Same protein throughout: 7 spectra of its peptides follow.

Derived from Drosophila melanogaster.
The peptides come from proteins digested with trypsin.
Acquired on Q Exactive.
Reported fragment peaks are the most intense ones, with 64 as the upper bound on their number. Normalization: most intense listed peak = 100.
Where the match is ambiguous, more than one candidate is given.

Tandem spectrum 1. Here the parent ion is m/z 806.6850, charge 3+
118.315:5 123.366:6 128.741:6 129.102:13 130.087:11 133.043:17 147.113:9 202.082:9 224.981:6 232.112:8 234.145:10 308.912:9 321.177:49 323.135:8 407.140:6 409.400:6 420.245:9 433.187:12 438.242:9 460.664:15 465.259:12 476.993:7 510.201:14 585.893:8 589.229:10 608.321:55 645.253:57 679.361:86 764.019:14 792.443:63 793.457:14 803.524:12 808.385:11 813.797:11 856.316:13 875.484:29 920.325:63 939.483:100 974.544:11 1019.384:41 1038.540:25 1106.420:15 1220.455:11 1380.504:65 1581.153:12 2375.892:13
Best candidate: M[Oxidation]REPDC[Carbamidomethyl]DVSNC[Carbamidomethyl]VM[Oxidation]IASTVSSK
ID confidence: confident, 99%
Also possible: none close
Ions assigned: y1-H2O = 129.102, y1-NH3 = 130.087, C(cam) immonium = 133.043, y1 = 147.113, internal SN = 202.082, y2 = 234.145, y3 = 321.177, b5 2+ = 323.135, internal C[Carbamidomethyl]VM[Oxidation] = 407.140, y4 = 420.245, b3 = 433.187, b7 2+ = 460.664, b8 2+ = 510.201, y6 = 608.321, b5 = 645.253, y7 = 679.361, y8 = 792.443, b13 2+ = 813.797, y9-CH4SO = 875.484, b7 = 920.325, y9 = 939.483, y10-CH4SO = 974.544, b8 = 1019.384, y10 = 1038.540, b9 = 1106.420, b10 = 1220.455, b11 = 1380.504

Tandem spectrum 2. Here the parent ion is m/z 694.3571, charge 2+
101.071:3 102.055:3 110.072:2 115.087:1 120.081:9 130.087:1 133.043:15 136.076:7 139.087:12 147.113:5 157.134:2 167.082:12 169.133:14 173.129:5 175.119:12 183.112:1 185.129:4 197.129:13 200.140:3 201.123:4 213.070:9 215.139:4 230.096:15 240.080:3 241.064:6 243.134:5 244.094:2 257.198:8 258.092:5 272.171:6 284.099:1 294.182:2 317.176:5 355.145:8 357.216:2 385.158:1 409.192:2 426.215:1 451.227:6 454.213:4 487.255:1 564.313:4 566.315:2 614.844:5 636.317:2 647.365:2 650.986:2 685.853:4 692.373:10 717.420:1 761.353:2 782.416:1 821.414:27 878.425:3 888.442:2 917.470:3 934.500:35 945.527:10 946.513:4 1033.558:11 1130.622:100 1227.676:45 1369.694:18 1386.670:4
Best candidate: C[Carbamidomethyl]PPVIEQIFER
ID confidence: confident, 99%
Also possible: none close
Ions assigned: Q immonium = 101.071, E immonium = 102.055, F immonium = 120.081, a1 = 133.043, internal PV-CO = 169.133, y1 = 175.119, internal PV = 197.129, internal IE-CO = 215.139, a2 = 230.096, b2-H2O = 240.080, internal IE = 243.134, b2 = 258.092, internal PPV = 294.182, b3 = 355.145, a4 = 426.215, y3 = 451.227, b4 = 454.213, y4 = 564.313, parent-NH3 2+ = 685.853, y5 = 692.373, y6 = 821.414, y7-NH3 = 917.470, y7 = 934.500, y8 = 1033.558, y9 = 1130.622, y10 = 1227.676

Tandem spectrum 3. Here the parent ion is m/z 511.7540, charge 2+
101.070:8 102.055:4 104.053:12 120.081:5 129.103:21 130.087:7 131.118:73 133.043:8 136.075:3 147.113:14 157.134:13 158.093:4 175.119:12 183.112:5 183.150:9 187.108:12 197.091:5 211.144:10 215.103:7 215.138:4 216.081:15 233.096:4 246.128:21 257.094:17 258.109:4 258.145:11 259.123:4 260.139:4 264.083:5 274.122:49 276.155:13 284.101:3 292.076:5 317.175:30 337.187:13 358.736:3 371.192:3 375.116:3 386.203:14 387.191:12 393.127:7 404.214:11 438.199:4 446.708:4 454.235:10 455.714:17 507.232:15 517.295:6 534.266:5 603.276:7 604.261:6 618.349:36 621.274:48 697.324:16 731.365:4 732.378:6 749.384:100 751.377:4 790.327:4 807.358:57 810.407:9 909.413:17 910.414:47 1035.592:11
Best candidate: LC[Carbamidomethyl]MTLQEK
ID confidence: confident, 99%
Also possible: none close
Ions assigned: Q immonium = 101.070, E immonium = 102.055, M immonium = 104.053, y1-H2O = 129.103, y1-NH3 = 130.087, C(cam) immonium = 133.043, y1 = 147.113, a2 = 246.128, y2-H2O = 258.145, b2 = 274.122, y2 = 276.155, internal LQE = 371.192, internal C[Carbamidomethyl]MT-H2O = 375.116, y3-H2O = 386.203, y3-NH3 = 387.191, internal C[Carbamidomethyl]MT = 393.127, y3 = 404.214, y4 = 517.295, y5 = 618.349, y6 = 749.384, y7 = 909.413

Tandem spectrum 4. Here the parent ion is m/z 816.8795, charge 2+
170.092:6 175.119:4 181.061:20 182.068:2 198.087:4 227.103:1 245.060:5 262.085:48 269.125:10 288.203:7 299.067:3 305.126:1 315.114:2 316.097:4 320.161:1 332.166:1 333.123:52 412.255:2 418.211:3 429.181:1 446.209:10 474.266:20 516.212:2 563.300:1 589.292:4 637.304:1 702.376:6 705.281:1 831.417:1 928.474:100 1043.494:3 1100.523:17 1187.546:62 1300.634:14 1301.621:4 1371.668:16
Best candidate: NM[Oxidation]ALSGDPELDGEIR
ID confidence: confident, 99%
Also possible: none close
Ions assigned: y1 = 175.119, b2-CH4SO = 198.087, internal PE = 227.103, b2-NH3 = 245.060, b2 = 262.085, b3-CH4SO = 269.125, y2 = 288.203, a3 = 305.126, b3-H2O = 315.114, b3-NH3 = 316.097, b3 = 333.123, a4 = 418.211, b4-NH3 = 429.181, b4 = 446.209, y4 = 474.266, b5-NH3 = 516.212, y5 = 589.292, y6 = 702.376, b7 = 705.281, y7 = 831.417, y8 = 928.474, y9 = 1043.494, y10 = 1100.523, y11 = 1187.546, y12 = 1300.634, y13 = 1371.668

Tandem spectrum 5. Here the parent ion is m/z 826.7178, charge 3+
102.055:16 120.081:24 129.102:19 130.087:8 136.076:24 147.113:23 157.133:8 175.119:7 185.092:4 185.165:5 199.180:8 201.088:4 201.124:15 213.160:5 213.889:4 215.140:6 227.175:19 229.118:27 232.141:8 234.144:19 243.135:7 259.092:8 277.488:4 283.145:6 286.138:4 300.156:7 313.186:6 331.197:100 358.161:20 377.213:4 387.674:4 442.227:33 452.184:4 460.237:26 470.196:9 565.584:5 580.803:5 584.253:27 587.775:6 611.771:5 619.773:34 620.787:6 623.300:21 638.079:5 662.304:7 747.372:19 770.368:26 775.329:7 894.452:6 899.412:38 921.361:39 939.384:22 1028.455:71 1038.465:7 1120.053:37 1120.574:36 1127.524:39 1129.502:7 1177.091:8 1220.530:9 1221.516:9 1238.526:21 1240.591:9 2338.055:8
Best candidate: LTNTM[Oxidation]NTM[Oxidation]VEAIVEEFYEPSK
ID confidence: confident, 99%
Also possible: none close
Ions assigned: E immonium = 102.055, F immonium = 120.081, y1-H2O = 129.102, y1-NH3 = 130.087, Y immonium = 136.076, y1 = 147.113, internal PS = 185.092, internal IV-CO = 185.165, internal EA = 201.088, internal VE-CO = 201.124, internal IV = 213.160, b2 = 215.140, internal VE = 229.118, y2 = 234.144, internal EE = 259.092, internal VEA = 300.156, y3-H2O = 313.186, y3 = 331.197, internal VEE = 358.161, y4-H2O = 442.227, y4 = 460.237, y5 = 623.300, y6 = 770.368, b7-NH3 = 775.329, y7 = 899.412, b8 = 939.384, y8 = 1028.455, b9 = 1038.465, y9 = 1127.524, b11-H2O = 1220.530, b11-NH3 = 1221.516, b11 = 1238.526, y10 = 1240.591

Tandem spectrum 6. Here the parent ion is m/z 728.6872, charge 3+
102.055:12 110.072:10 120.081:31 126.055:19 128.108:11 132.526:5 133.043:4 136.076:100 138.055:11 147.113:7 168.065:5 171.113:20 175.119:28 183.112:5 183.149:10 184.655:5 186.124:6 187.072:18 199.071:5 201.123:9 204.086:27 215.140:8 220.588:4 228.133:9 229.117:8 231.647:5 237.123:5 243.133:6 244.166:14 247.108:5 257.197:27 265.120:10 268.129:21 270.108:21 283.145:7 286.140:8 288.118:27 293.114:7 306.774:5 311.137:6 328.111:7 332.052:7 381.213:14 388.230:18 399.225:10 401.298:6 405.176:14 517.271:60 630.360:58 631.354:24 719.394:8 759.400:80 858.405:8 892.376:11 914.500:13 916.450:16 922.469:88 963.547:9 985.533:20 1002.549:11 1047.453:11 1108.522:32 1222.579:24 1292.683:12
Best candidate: ADTYPTSILNGEYEIENVR
ID confidence: confident, 99%
Also possible: none close
Ions assigned: E immonium = 102.055, Y immonium = 136.076, y1 = 175.119, internal SI-H2O = 183.112, b2 = 187.072, internal SI = 201.123, internal EI-CO = 215.140, internal LN = 228.133, internal TY-CO = 237.123, internal EI = 243.133, internal TY-H2O = 247.108, internal TY = 265.120, internal PTS-H2O = 268.129, b3-H2O = 270.108, internal PTS = 286.140, b3 = 288.118, internal EY = 293.114, y3 = 388.230, internal PTSI = 399.225, y4 = 517.271, y5 = 630.360, y6 = 759.400, y7 = 922.469, y9 = 1108.522, y10 = 1222.579

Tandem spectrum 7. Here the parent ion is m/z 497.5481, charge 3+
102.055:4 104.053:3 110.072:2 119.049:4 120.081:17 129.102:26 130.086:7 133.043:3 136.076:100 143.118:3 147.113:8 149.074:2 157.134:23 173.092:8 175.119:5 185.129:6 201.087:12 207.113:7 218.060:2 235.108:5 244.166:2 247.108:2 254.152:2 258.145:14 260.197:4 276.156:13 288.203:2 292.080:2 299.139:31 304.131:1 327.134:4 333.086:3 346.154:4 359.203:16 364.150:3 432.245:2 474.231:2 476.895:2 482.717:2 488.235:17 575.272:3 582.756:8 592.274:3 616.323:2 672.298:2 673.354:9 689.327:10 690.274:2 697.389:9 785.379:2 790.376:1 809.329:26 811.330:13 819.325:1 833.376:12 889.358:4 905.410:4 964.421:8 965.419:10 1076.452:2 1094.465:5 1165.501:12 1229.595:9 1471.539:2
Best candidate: YYAEMC[Carbamidomethyl]GKPDEK
ID confidence: confident, 99%
Also possible: none close
Ions assigned: E immonium = 102.055, M immonium = 104.053, y1-H2O = 129.102, y1-NH3 = 130.086, C(cam) immonium = 133.043, Y immonium = 136.076, y1 = 147.113, internal AE-CO = 173.092, internal AE = 201.087, internal YA-CO = 207.113, internal C[Carbamidomethyl]G = 218.060, internal YA = 235.108, y2-H2O = 258.145, y2 = 276.156, internal MC[Carbamidomethyl] = 292.080, a2 = 299.139, b2 = 327.134, internal C[Carbamidomethyl]GK = 346.154, internal YAE = 364.150, y8 2+ = 482.717, y4 = 488.235, y10 2+ = 582.756, y5 = 616.323, y6 = 673.354, y7 = 833.376, y8 = 964.421, y9-NH3 = 1076.452

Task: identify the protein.
AT28824p (Pgm2a, Q86NU8).

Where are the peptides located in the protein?
NMALSGDPELDGEIR (33-47), MREPDCDVSNCVMIASTVSSK (387-407), LCMTLQEK (483-490), CPPVIEQIFER (512-522), ADTYPTSILNGEYEIENVR (531-549), YYAEMCGKPDEK (598-609), LTNTMNTMVEAIVEEFYEPSK (614-634).

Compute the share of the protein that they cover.
Coverage = 107/642 residues = 17%.